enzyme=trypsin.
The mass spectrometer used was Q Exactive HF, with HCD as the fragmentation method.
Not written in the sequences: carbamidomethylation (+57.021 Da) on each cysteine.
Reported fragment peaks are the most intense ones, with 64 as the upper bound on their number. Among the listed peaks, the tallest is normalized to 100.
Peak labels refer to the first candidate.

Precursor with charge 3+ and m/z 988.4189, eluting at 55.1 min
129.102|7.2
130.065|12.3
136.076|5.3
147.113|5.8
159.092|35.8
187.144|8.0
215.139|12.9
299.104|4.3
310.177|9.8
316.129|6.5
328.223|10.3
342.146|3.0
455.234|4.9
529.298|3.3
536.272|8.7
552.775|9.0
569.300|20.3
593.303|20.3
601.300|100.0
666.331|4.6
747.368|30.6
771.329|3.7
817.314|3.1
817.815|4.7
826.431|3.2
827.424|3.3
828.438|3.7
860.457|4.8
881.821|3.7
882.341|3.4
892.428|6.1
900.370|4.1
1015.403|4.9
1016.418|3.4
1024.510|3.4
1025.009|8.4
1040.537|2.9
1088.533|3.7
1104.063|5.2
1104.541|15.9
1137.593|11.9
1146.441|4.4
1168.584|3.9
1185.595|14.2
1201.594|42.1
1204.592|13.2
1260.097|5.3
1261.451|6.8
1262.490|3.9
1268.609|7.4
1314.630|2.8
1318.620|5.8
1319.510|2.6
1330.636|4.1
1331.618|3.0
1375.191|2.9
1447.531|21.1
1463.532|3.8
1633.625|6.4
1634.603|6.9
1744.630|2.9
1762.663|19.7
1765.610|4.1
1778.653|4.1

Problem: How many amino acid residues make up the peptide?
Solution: 24 residues.

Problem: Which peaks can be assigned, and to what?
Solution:
- 147.113: y1 +K
- 310.177: y2 +Y
- 536.272: y4 +PE
- 747.368: y6 +PN
- 860.457: y7 +I
- 1104.541: y9 +PM(+15.99)
- 552.775: y9²⁺
- 1201.594: y10 +P
- 601.300: y10²⁺
- 1330.636: y11 +E
- 771.329: b6
- 900.370: b7 +E
- 1015.403: b8 +D
- 1146.441: b9 +M
- 1447.531: b12 +DGE
- 1633.625: b13 +W
- 817.314: b13²⁺
- 1762.663: b14 +E
- 129.102: y1-H2O
- 1040.537: y9-CH4SO
- 1137.593: y10-CH4SO
- 569.300: y10-CH4SO²⁺
- 1744.630: b14-H2O
- 316.129: int(EW)
- 342.146: int(PPM(+15.99))
- 455.234: int(PPM(+15.99)I)
- 666.331: int(PPM(+15.99)IPN)
- 136.076: immonium Y
- 159.092: immonium W
- 817.815: b13²⁺+i

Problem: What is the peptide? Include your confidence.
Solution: KPEDWDEDMDGEWEPPM(+15.99)IPNPEYK
Chance of being right: 99%
Not ruled out: none close

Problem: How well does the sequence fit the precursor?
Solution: The error is +1.2 ppm, given a calculated m/z of 988.4177.